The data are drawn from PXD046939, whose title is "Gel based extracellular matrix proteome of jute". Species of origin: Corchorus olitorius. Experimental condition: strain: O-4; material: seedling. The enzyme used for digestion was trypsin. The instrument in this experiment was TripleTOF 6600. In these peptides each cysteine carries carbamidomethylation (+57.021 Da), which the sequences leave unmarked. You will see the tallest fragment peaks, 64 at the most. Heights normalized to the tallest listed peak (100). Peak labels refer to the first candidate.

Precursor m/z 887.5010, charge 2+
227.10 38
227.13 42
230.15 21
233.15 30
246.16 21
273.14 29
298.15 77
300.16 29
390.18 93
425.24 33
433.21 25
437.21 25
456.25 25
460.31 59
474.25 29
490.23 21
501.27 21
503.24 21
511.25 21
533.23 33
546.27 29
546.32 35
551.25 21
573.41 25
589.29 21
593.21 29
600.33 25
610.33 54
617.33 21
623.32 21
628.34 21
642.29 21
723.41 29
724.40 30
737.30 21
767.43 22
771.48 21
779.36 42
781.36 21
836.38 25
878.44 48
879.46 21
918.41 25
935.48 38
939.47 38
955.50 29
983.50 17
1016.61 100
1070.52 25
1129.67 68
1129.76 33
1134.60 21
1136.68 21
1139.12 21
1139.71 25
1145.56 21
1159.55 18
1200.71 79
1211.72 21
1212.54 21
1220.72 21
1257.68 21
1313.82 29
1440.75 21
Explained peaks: 298.15 is b3; 300.16 is int(ALD); 460.31 is y4; 573.41 is y5; 983.50 is b9-H2O; 1016.61 is y9; 1129.67 is y10; 1200.71 is y11; 1313.82 is y12
Suggested sequence: APEYLALDQTVITLVK
Confidence: strong
Runners-up: nothing close
Modified residues: none | Precursor error: -2.8 ppm | Bond coverage: 7 of 15 | Protein match: Auxin response factor (COLO4_13432, A0A1R3JWI4) | Protein positions: 288-303 | Protein's organism: Corchorus olitorius | Neutral mass: 1772.987 Da | Residues whose order the peaks leave open: A1-E3, D8-V11, T13-K16